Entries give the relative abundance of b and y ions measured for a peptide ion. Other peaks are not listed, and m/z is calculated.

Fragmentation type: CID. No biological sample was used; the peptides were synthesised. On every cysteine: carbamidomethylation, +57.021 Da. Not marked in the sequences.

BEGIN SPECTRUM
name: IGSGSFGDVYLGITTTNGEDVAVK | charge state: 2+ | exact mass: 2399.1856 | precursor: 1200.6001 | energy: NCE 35
| mz | relative abundance | assignment |
| ----- | ----- | ----- |
| 1999.002 | 20 | y19 |
| 1984.913 | 50 | b20 |
| 1869.886 | 20 | b19 |
| 1851.933 | 110 | y18 |
| 1794.912 | 40 | y17 |
| 1683.822 | 30 | b17 |
| 1679.885 | 150 | y16 |
| 1580.817 | 540 | y15 |
| 1569.780 | 30 | b16 |
| 1468.732 | 30 | b15 |
| 1417.753 | 460 | y14 |
| 1367.684 | 70 | b14 |
| 1304.669 | 990 | y13 |
| 1266.636 | 250 | b13 |
| 1247.648 | 180 | y12 |
| 1153.552 | 80 | b12 |
| 1144.058 | 40 | y23²⁺ |
| 1134.564 | 1000 | y11 |
| 1115.547 | 40 | y22²⁺ |
| 1096.531 | 210 | b11 |
| 1072.031 | 40 | y21²⁺ |
| 1043.521 | 20 | y20²⁺ |
| 1033.516 | 300 | y10 |
| 1000.005 | 30 | y19²⁺ |
| 983.447 | 130 | b10 |
| 932.468 | 160 | y9 |
| 926.470 | 10 | y18²⁺ |
| 831.421 | 120 | y8 |
| 820.384 | 100 | b9 |
| 721.315 | 70 | b8 |
| 717.378 | 80 | y7 |
| 660.356 | 10 | y6 |
| 606.288 | 10 | b7 |
| 531.314 | 60 | y5 |
| 416.287 | 30 | y4 |
END SPECTRUM

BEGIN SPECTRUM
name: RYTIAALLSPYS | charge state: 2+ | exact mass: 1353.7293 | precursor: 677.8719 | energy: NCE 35
| mz | relative abundance | assignment |
| ----- | ----- | ----- |
| 989.578 | 1000 | b9 |
| 934.524 | 20 | y9 |
| 902.546 | 890 | b8 |
| 821.440 | 40 | y8 |
| 789.462 | 300 | b7 |
| 750.403 | 50 | y7 |
| 625.351 | 250 | b11²⁺ |
| 605.341 | 90 | b5 |
| 566.282 | 150 | y5 |
| 543.819 | 40 | b10²⁺ |
| 534.303 | 110 | b4 |
| 495.293 | 50 | b9²⁺ |
| 453.198 | 520 | y4 |
| 451.777 | 30 | b8²⁺ |
| 395.235 | 20 | b7²⁺ |
| 366.166 | 510 | y3 |
| 269.113 | 60 | y2 |
END SPECTRUM

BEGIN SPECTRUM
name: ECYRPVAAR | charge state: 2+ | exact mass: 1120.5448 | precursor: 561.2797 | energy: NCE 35
| mz | relative abundance | assignment |
| ----- | ----- | ----- |
| 947.440 | 400 | b8 |
| 876.403 | 90 | b7 |
| 832.479 | 20 | y7 |
| 805.366 | 80 | b6 |
| 706.298 | 10 | b5 |
| 609.245 | 220 | b4 |
| 513.314 | 1000 | y5 |
| 496.758 | 990 | y8²⁺ |
| 474.224 | 20 | b8²⁺ |
| 453.144 | 20 | b3 |
| 416.262 | 160 | y4 |
| 335.211 | 40 | y6²⁺ |
| 317.193 | 120 | y3 |
| 290.081 | 40 | b2 |
| 257.161 | 10 | y5²⁺ |
| 246.156 | 40 | y2 |
| 175.119 | 150 | y1 |
END SPECTRUM

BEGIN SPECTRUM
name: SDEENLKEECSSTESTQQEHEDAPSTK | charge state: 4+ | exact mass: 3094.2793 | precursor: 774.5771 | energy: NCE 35
| mz | relative abundance | assignment |
| ----- | ----- | ----- |
| 1321.521 | 37 | b11 |
| 1234.489 | 56 | b10 |
| 1140.464 | 19 | y20²⁺ |
| 1106.445 | 37 | b19²⁺ |
| 1075.943 | 74 | y19²⁺ |
| 1074.459 | 111 | b9 |
| 1011.421 | 185 | y18²⁺ |
| 1003.423 | 37 | y26³⁺ |
| 977.895 | 19 | b17²⁺ |
| 965.081 | 537 | y25³⁺ |
| 945.416 | 74 | b8 |
| 931.406 | 648 | y17²⁺ |
| 913.865 | 130 | b16²⁺ |
| 888.688 | 167 | b23³⁺ |
| 887.890 | 593 | y16²⁺ |
| 879.052 | 500 | y23³⁺ |
| 863.341 | 74 | b15²⁺ |
| 844.374 | 852 | y15²⁺ |
| 841.038 | 185 | y22³⁺ |
| 826.666 | 37 | b21³⁺ |
| 819.825 | 148 | b14²⁺ |
| 816.373 | 37 | b7 |
| 803.343 | 426 | y21³⁺ |
| 793.850 | 407 | y14²⁺ |
| 760.645 | 37 | y20³⁺ |
| 755.304 | 130 | b13²⁺ |
| 747.352 | 500 | y7 |
| 729.329 | 1000 | y13²⁺ |
| 717.631 | 56 | y19³⁺ |
| 704.780 | 93 | b12²⁺ |
| 688.278 | 222 | b6 |
| 685.813 | 333 | y12²⁺ |
| 674.617 | 148 | y18³⁺ |
| 661.264 | 167 | b11²⁺ |
| 635.289 | 130 | y11²⁺ |
| 618.309 | 204 | y6 |
| 592.262 | 19 | y16³⁺ |
| 575.194 | 56 | b5 |
| 571.260 | 37 | y10²⁺ |
| 563.252 | 111 | y15³⁺ |
| 537.733 | 74 | b9²⁺ |
| 529.569 | 37 | y14³⁺ |
| 507.230 | 37 | y9²⁺ |
| 503.282 | 130 | y5 |
| 461.151 | 74 | b4 |
| 442.709 | 56 | y8²⁺ |
| 432.245 | 56 | y4 |
| 332.109 | 56 | b3 |
END SPECTRUM

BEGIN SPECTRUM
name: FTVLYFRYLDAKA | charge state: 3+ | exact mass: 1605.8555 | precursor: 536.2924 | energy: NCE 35
| mz | relative abundance | assignment |
| ----- | ----- | ----- |
| 730.401 | 240 | y12²⁺ |
| 695.364 | 30 | b11²⁺ |
| 680.361 | 1000 | y6 |
| 679.877 | 970 | y11²⁺ |
| 659.845 | 60 | b10²⁺ |
| 630.343 | 380 | y10²⁺ |
| 624.339 | 20 | b5 |
| 602.332 | 20 | b9²⁺ |
| 573.801 | 260 | y9²⁺ |
| 545.790 | 10 | b8²⁺ |
| 517.298 | 10 | y5 |
| 492.269 | 100 | y8²⁺ |
| 464.258 | 30 | b7²⁺ |
| 461.276 | 50 | b4 |
| 418.735 | 30 | y7²⁺ |
| 404.214 | 30 | y4 |
| 348.192 | 30 | b3 |
| 289.187 | 160 | y3 |
| 249.123 | 140 | b2 |
END SPECTRUM

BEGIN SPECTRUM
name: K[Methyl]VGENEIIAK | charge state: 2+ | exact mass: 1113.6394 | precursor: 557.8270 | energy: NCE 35
| mz | relative abundance | assignment |
| ----- | ----- | ----- |
| 972.536 | 170 | y9 |
| 968.541 | 710 | b9 |
| 897.504 | 1000 | b8 |
| 873.468 | 330 | y8 |
| 816.446 | 10 | y7 |
| 784.420 | 790 | b7 |
| 687.404 | 110 | y6 |
| 671.336 | 440 | b6 |
| 573.361 | 20 | y5 |
| 542.293 | 530 | b5 |
| 484.774 | 10 | b9²⁺ |
| 449.256 | 20 | b8²⁺ |
| 444.318 | 220 | y4 |
| 428.250 | 110 | b4 |
| 392.714 | 50 | b7²⁺ |
| 336.172 | 20 | b6²⁺ |
| 331.234 | 160 | y3 |
| 242.186 | 20 | b2 |
| 218.150 | 320 | y2 |
END SPECTRUM

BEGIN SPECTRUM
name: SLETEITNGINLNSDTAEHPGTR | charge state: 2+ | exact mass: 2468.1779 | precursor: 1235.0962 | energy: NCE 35
| mz | relative abundance | assignment |
| ----- | ----- | ----- |
| 1909.936 | 25 | y18 |
| 1902.893 | 25 | b18 |
| 1796.852 | 210 | y17 |
| 1773.850 | 25 | b17 |
| 1702.813 | 25 | b16 |
| 1695.804 | 173 | y16 |
| 1601.765 | 62 | b15 |
| 1581.762 | 321 | y15 |
| 1524.740 | 111 | y14 |
| 1486.738 | 25 | b14 |
| 1411.656 | 766 | y13 |
| 1399.706 | 37 | b13 |
| 1297.613 | 284 | y12 |
| 1285.663 | 173 | b12 |
| 1191.580 | 62 | y22²⁺ |
| 1184.529 | 605 | y11 |
| 1172.579 | 185 | b11 |
| 1148.040 | 25 | b22²⁺ |
| 1097.517 | 37 | b21²⁺ |
| 1070.486 | 654 | y10 |
| 1069.006 | 111 | b20²⁺ |
| 1058.536 | 123 | b10 |
| 1020.479 | 86 | b19²⁺ |
| 983.454 | 210 | y9 |
| 955.472 | 185 | y18²⁺ |
| 945.452 | 136 | b9 |
| 898.930 | 62 | y17²⁺ |
| 888.431 | 62 | b8 |
| 868.427 | 938 | y8 |
| 848.406 | 25 | y16²⁺ |
| 791.384 | 49 | y15²⁺ |
| 774.388 | 49 | b7 |
| 767.379 | 210 | y7 |
| 762.874 | 12 | y14²⁺ |
| 706.332 | 25 | y13²⁺ |
| 696.342 | 210 | y6 |
| 673.340 | 86 | b6 |
| 649.310 | 25 | y12²⁺ |
| 592.768 | 25 | y11²⁺ |
| 567.300 | 741 | y5 |
| 560.256 | 62 | b5 |
| 431.214 | 358 | b4 |
| 430.241 | 1000 | y4 |
END SPECTRUM

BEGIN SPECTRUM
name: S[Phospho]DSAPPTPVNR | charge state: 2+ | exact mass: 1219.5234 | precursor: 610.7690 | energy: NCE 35
| mz | relative abundance | assignment |
| ----- | ----- | ----- |
| 1053.532 | 30 | y10 |
| 1046.419 | 20 | b10 |
| 932.376 | 10 | b9 |
| 851.473 | 30 | y8 |
| 780.436 | 1000 | y7 |
| 736.255 | 130 | b7 |
| 683.383 | 70 | y6 |
| 586.331 | 40 | y5 |
| 538.154 | 30 | b5 |
| 527.270 | 370 | y10²⁺ |
| 485.283 | 510 | y4 |
| 469.756 | 10 | y9²⁺ |
| 441.102 | 40 | b4 |
| 426.240 | 30 | y8²⁺ |
| 390.722 | 660 | y7²⁺ |
| 370.065 | 30 | b3 |
| 342.195 | 30 | y6²⁺ |
| 289.162 | 20 | y2 |
| 175.119 | 10 | y1 |
END SPECTRUM

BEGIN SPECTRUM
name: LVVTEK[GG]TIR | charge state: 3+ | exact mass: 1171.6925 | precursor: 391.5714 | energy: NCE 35
| mz | relative abundance | assignment |
| ----- | ----- | ----- |
| 760.431 | 10 | y5 |
| 530.311 | 80 | y8²⁺ |
| 480.777 | 1000 | y7²⁺ |
| 431.243 | 60 | y6²⁺ |
| 380.719 | 20 | y5²⁺ |
| 316.198 | 30 | y4²⁺ |
| 312.228 | 20 | b3 |
| 288.203 | 20 | y2 |
| 213.160 | 140 | b2 |
| 175.119 | 20 | y1 |
END SPECTRUM

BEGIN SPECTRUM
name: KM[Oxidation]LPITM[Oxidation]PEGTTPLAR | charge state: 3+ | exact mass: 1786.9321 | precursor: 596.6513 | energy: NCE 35
| mz | relative abundance | assignment |
| ----- | ----- | ----- |
| 944.494 | 30 | b8 |
| 941.505 | 230 | y9 |
| 847.442 | 330 | b7 |
| 844.452 | 20 | y8 |
| 771.899 | 10 | b14²⁺ |
| 756.908 | 30 | y14²⁺ |
| 715.410 | 180 | y7 |
| 700.406 | 170 | b6 |
| 666.831 | 160 | b12²⁺ |
| 658.388 | 150 | y6 |
| 616.307 | 90 | b11²⁺ |
| 565.783 | 60 | b10²⁺ |
| 557.341 | 80 | y5 |
| 544.774 | 70 | y10²⁺ |
| 537.272 | 250 | b9²⁺ |
| 486.274 | 10 | b4 |
| 472.751 | 50 | b8²⁺ |
| 471.256 | 1000 | y9²⁺ |
| 456.293 | 170 | y4 |
| 424.224 | 220 | b7²⁺ |
| 389.222 | 70 | b3 |
| 359.240 | 40 | y3 |
| 358.208 | 20 | y7²⁺ |
| 276.138 | 10 | b2 |
| 228.650 | 20 | y4²⁺ |
END SPECTRUM

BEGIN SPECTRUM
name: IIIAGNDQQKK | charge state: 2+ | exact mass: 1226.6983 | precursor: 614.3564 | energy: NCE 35
| mz | relative abundance | assignment |
| ----- | ----- | ----- |
| 1081.600 | 50 | b10 |
| 1001.537 | 390 | y9 |
| 953.505 | 30 | b9 |
| 888.453 | 420 | y8 |
| 825.446 | 30 | b8 |
| 817.416 | 410 | y7 |
| 760.395 | 100 | y6 |
| 697.388 | 60 | b7 |
| 646.352 | 40 | y5 |
| 582.361 | 380 | b6 |
| 557.814 | 210 | y10²⁺ |
| 541.304 | 60 | b10²⁺ |
| 531.325 | 130 | y4 |
| 501.272 | 1000 | y9²⁺ |
| 468.318 | 30 | b5 |
| 444.730 | 120 | y8²⁺ |
| 411.297 | 40 | b4 |
| 409.212 | 80 | y7²⁺ |
| 403.266 | 30 | y3 |
| 340.259 | 70 | b3 |
| 275.208 | 20 | y2 |
| 227.175 | 150 | b2 |
END SPECTRUM

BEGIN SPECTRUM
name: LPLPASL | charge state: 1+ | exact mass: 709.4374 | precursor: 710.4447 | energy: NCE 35
| mz | relative abundance | assignment |
| ----- | ----- | ----- |
| 597.361 | 150 | y6 |
| 579.350 | 160 | b6 |
| 500.308 | 210 | y5 |
| 492.318 | 110 | b5 |
| 421.281 | 20 | b4 |
| 387.224 | 1000 | y4 |
| 324.228 | 50 | b3 |
| 219.134 | 30 | y2 |
| 211.144 | 10 | b2 |
END SPECTRUM

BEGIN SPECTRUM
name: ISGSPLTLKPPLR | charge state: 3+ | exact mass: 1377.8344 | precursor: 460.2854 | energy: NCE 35
| mz | relative abundance | assignment |
| ----- | ----- | ----- |
| 633.382 | 880 | y12²⁺ |
| 589.866 | 1000 | y11²⁺ |
| 561.356 | 30 | y10²⁺ |
| 517.840 | 50 | y9²⁺ |
| 482.309 | 20 | y4 |
| 442.230 | 20 | b5 |
| 201.123 | 80 | b2 |
END SPECTRUM